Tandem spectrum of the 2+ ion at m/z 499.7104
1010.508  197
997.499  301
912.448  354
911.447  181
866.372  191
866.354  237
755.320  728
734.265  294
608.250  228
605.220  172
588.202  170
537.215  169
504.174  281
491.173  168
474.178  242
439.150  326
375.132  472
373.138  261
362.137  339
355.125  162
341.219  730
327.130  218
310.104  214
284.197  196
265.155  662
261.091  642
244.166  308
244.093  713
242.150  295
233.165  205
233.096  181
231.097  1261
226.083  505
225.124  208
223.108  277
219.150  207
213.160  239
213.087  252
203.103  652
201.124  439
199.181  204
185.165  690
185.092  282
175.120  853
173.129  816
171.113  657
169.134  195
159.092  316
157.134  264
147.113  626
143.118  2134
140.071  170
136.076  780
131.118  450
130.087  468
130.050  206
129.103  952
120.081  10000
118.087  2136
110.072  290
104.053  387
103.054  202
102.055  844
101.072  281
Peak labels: y1 +V 118.087, y2 +F 265.155, b2 +TE 231.097, b3 +M 362.137, b4 +E 491.173, b5 +N 605.220, b6 +E 734.265, b2-H2O 213.087, b5-NH3 588.202, a2 203.103, int EN-H2O 226.083, int EM-CO 233.096, int EN 244.093, int EM 261.091, int MEN 375.132, int EMEN 504.174, Imm-E 102.055, Imm-M 104.053, Imm-F 120.081
Putative peptide: TEMENEFV - almost certain, 98%
Formula: C42H63N9O17S
Calculated monoisotopic mass: 997.4063 Da
Intensity explained: 53%
Protein: Keratin, type II cytoskeletal 8 (KRT8, P05787)
Protein positions: 187-194
Organism: Homo sapiens
Observed mass: 997.406 Da
Cleavage: one end was not made by the enzyme

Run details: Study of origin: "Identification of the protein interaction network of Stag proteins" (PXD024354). Source species: Homo sapiens. Experimental condition: strain: HCT116 RAD21-mAID-mClover OsTIR1; material: chromatin-bound protein immunoprecipitate. The proteins were cleaved with trypsin. The instrument used was Q Exactive. Fragment peaks have been charge-reduced to 1+ wherever their charge could be determined.